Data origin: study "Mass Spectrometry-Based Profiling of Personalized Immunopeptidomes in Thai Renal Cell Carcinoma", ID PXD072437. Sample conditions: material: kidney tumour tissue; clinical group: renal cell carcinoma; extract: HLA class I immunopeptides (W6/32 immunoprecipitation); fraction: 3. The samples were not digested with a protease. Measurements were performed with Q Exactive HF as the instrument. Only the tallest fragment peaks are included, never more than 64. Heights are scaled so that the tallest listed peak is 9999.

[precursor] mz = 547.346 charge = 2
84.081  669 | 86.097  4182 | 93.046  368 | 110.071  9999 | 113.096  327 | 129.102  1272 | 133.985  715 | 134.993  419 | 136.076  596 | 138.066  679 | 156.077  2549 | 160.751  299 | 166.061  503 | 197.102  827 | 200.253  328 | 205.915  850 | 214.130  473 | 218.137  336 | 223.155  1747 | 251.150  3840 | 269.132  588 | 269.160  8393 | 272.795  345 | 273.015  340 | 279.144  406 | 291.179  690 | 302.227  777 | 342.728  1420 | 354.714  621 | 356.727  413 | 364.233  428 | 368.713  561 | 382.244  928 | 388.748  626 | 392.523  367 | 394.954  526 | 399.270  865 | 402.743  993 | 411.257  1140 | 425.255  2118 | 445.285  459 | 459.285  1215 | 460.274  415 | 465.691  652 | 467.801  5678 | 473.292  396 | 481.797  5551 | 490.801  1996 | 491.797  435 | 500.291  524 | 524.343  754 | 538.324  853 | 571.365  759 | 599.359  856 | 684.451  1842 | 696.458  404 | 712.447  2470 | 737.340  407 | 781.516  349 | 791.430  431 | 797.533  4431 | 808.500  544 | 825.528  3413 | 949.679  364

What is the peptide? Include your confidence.
GRGTKVILHL, 99%

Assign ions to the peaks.
269.160 is y2 | 382.244 is y3 | 214.130 is b2 | 500.291 is b5 | 599.359 is b6 | 712.447 is b7 | 356.727 is b7++ | 825.528 is b8 | 481.797 is b9++ | 251.150 is y2-H2O | 364.233 is y3-H2O | 197.102 is b2-NH3 | 291.179 is b6-H2O++ | 808.500 is b8-NH3 | 571.365 is a6 | 684.451 is a7 | 797.533 is a8 | 84.081 is imm(K-NH3) | 86.097 is imm(L/I) | 110.071 is imm(H)

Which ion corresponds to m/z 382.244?
Identity of m/z 382.244: y3 - the last 3 residues (LHL), charge 1+.

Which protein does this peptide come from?
Heat shock protein HSP 90-alpha A2 (HSP90AA2P, Q14568), residues 181 to 190 (other genes whose proteins hold it: 3).

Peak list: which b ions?
b2, b5, b6, b7, b8 and b9.

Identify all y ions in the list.
y2 and y3.